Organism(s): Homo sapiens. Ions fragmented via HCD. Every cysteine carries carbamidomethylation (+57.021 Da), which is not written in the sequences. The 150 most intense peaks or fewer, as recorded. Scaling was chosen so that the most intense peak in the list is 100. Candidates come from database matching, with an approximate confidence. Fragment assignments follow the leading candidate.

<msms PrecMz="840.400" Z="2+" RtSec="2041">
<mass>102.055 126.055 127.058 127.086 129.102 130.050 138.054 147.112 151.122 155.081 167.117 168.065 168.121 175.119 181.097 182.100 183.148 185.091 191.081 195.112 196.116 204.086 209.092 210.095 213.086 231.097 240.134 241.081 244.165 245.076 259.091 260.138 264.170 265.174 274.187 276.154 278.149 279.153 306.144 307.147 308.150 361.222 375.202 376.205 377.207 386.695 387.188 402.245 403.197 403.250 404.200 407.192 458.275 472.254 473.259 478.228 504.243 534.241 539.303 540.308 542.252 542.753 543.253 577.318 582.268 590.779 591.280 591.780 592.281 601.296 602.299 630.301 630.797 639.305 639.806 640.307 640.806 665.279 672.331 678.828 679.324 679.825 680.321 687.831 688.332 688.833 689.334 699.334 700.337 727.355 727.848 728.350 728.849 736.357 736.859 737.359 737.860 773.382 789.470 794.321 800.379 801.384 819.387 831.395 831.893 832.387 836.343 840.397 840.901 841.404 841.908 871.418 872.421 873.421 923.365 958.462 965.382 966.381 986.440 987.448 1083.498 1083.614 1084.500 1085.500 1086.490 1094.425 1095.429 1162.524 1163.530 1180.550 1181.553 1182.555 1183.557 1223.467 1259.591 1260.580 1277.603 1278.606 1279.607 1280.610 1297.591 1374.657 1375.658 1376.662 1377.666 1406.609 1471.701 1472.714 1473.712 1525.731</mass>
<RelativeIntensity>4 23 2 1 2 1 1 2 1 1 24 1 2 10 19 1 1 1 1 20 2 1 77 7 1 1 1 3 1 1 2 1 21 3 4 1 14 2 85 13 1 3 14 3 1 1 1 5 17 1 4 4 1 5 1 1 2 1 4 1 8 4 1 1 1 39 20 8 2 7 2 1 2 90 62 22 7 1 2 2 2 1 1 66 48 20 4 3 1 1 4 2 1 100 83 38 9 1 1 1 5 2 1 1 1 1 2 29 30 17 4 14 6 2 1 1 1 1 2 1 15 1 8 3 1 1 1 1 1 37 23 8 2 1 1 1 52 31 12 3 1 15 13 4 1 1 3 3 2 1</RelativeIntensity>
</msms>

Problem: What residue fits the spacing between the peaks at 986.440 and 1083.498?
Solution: The match is proline (P): gap 97.058, residue mass 97.053.

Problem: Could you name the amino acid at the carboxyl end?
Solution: R = arginine.

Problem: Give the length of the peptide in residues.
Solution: It has 15 residues.

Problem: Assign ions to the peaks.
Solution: 175.119 -> y1; 274.187 -> y2; 402.245 -> y3; 539.303 -> y4; 699.334 -> y5; 800.379 -> y6; 871.418 -> y7; 986.440 -> y8; 1083.498 -> y9; 542.252 -> y9++; 1180.550 -> y10; 590.779 -> y10++; 1277.603 -> y11; 639.305 -> y11++; 1374.657 -> y12; 687.831 -> y12++; 1471.701 -> y13; 736.357 -> y13++; 209.092 -> b2; 306.144 -> b3; 403.197 -> b4; 1406.609 -> b13; 1163.530 -> y10-NH3; 582.268 -> y10-NH3++; 1259.591 -> y11-H2O; 630.301 -> y11-H2O++; 630.797 -> y11-NH3++; 678.828 -> y12-H2O++; 679.324 -> y12-NH3++; 727.355 -> y13-H2O++; 727.848 -> y13-NH3++; 191.081 -> b2-H2O; 181.097 -> a2; 278.149 -> a3; 375.202 -> a4; 831.395 -> p-H2O++; 840.397 -> p++; 167.117 -> int. PP-CO; 185.091 -> int. PD-CO; 195.112 -> int. PP; 213.086 -> int. PD; 407.192 -> int. PPPD; 478.228 -> int. PPPDA; 504.243 -> int. PPPPD; 601.296 -> int. PPPPPD; 168.121 -> int. PP-CO M+1; 182.100 -> a2 M+1; 196.116 -> int. PP M+1; 210.095 -> b2 M+1; 279.153 -> a3 M+1; 307.147 -> b3 M+1; 308.150 -> b3 M+2; 376.205 -> a4 M+1; 377.207 -> a4 M+2; 403.250 -> y3 M+1; 404.200 -> b4 M+1; 540.308 -> y4 M+1; 542.753 -> y9++ M+1; 543.253 -> y9++ M+2; 591.280 -> y10++ M+1; 591.780 -> y10++ M+2; 592.281 -> y10++ M+3; 602.299 -> int. PPPPPD M+1; 639.806 -> y11++ M+1; 640.307 -> y11++ M+2; 640.806 -> y11++ M+3; 679.825 -> y12-NH3++ M+1; 680.321 -> y12-NH3++ M+2; 688.332 -> y12++ M+1; 688.833 -> y12++ M+2; 689.334 -> y12++ M+3; 700.337 -> y5 M+1; 728.350 -> y13-NH3++ M+1; 728.849 -> y13-NH3++ M+2; 736.859 -> y13++ M+1; 737.359 -> y13++ M+2; 737.860 -> y13++ M+3; 801.384 -> y6 M+1; 831.893 -> p-H2O++ M+1; 840.901 -> p++ M+1; 841.404 -> p++ M+2; 841.908 -> p++ M+3; 872.421 -> y7 M+1; 873.421 -> y7 M+2; 987.448 -> y8 M+1; 1084.500 -> y9 M+1; 1085.500 -> y9 M+2; 1181.553 -> y10 M+1; 1182.555 -> y10 M+2; 1183.557 -> y10 M+3; 1278.606 -> y11 M+1; 1279.607 -> y11 M+2; 1280.610 -> y11 M+3; 1375.658 -> y12 M+1; 1376.662 -> y12 M+2; 1377.666 -> y12 M+3; 1472.714 -> y13 M+1; 1473.712 -> y13 M+2

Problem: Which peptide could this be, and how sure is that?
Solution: (pyro)-QPPPPPPDATCHQVR
Estimated probability: 0.99

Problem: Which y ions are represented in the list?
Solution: y1, y2, y3, y4, y5, y6, y7, y8, y9, y10, y11, y12 and y13.